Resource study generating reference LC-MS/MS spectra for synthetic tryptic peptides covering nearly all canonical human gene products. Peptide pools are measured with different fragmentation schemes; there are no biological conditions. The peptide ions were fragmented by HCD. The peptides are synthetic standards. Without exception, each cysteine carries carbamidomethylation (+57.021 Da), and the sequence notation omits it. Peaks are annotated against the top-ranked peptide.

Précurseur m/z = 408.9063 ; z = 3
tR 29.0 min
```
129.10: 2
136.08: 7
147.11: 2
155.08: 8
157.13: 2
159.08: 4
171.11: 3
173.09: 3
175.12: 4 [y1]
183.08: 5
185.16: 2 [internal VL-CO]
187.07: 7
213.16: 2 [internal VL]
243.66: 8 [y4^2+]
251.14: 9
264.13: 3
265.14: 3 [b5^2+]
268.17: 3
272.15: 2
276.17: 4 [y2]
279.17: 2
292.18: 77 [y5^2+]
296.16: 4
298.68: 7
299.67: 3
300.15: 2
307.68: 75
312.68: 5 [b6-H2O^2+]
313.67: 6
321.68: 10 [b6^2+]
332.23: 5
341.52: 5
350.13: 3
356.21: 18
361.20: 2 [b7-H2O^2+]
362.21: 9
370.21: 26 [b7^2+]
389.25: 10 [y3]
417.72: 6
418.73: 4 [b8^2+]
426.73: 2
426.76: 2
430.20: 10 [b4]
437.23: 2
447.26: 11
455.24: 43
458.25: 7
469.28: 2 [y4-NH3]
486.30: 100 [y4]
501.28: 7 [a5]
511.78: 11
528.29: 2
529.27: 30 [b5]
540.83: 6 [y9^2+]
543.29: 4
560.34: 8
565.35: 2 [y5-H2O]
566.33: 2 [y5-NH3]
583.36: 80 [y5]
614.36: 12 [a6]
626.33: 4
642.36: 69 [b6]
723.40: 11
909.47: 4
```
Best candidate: GSERVLPPLTR
Estimated probability: 99%
Calculated mass: 1223.6986 Da | Precursor mass error: -1.3 ppm | Share of listed intensity explained: 60% | Observed mass: 1223.697 Da | Residues whose order the peaks leave open: G1-S2, E3-R4